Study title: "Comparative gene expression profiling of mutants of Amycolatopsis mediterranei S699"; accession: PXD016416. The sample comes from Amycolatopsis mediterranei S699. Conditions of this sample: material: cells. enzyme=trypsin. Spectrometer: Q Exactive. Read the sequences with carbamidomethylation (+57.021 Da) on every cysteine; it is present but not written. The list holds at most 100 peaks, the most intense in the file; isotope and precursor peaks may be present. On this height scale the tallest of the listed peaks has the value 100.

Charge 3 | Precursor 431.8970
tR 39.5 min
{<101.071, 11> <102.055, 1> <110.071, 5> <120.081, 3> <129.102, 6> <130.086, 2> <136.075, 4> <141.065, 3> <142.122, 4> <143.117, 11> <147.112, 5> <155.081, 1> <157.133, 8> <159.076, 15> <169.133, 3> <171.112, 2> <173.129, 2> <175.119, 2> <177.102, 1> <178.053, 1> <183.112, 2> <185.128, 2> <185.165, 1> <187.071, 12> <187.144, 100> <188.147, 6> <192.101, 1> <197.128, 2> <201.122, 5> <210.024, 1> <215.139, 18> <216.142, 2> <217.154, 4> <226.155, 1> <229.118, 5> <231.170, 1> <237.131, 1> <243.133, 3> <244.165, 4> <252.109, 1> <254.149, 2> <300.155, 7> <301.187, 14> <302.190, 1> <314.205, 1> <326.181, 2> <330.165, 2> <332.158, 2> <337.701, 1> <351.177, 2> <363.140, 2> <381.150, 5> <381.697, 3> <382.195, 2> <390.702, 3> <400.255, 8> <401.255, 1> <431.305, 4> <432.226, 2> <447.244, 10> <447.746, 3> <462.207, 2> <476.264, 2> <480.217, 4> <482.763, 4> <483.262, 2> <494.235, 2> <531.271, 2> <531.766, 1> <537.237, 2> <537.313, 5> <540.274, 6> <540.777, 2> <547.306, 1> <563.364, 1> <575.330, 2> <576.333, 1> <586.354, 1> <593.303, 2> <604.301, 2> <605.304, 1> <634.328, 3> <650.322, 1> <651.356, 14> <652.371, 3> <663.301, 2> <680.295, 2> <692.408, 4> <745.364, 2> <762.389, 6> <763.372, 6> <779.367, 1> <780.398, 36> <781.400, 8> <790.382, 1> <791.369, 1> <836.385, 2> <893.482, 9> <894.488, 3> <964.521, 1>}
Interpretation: TLDAIENHVGPK 0.99
Modified residues: none
Chemical formula: C56H92N16O19
Calculated mass: 1292.6725 Da
Precursor error: -2.5 ppm
Matched intensity: 79%
Backbone bonds with an ion: 10 of 11
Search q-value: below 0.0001
From protein: Threonine synthase (RAM_34305, A0A9R0P324)
Precursor neutral mass: 1292.669 Da
Order not shown by the fragments: T1-L2
Fragment matches: imm. E = 102.055, imm. H = 110.071, y(1)-H2O = 129.102, y(1)-NH3 = 130.086, y(1) = 147.112, int(GP) = 155.081, int(AI-CO) = 157.133, int(DA-CO) = 159.076, int(AI) = 185.128, int(DA) = 187.071, a(2) = 187.144, a(2) 13C = 188.147, b(2)-H2O = 197.128, int(LD-CO) = 201.122, b(2) = 215.139, b(2) 13C = 216.142, y(2)-H2O = 226.155, int(LD) = 229.118, int(IE) = 243.133, y(2) = 244.165, int(NH) = 252.109, int(VGP) = 254.149, int(LDA) = 300.155, y(3) = 301.187, y(3) 13C = 302.190, y(6)(2+) = 326.181, b(3) = 330.165, int(NHV) = 351.177, int(ENH-H2O) = 363.140, int(ENH) = 381.150, y(7)-H2O(2+) = 381.697, y(7)-H2O(2+) 13C = 382.195, y(7)(2+) = 390.702, y(4) = 400.255, y(4) 13C = 401.255, y(8)(2+) = 447.244, y(8)(2+) 13C = 447.746, int(ENHV) = 480.217, y(9)(2+) = 482.763, y(9)(2+) 13C = 483.262, int(IENH) = 494.235, y(10)-H2O(2+) = 531.271, y(10)-NH3(2+) = 531.766, y(5) = 537.313, y(10)(2+) = 540.274, y(10)(2+) 13C = 540.777, y(6)-NH3 = 634.328, y(6) = 651.356, y(7)-H2O = 762.389, y(7)-NH3 = 763.372, y(7) = 780.398, y(7) 13C = 781.400, y(8) = 893.482, y(8) 13C = 894.488, y(9) = 964.521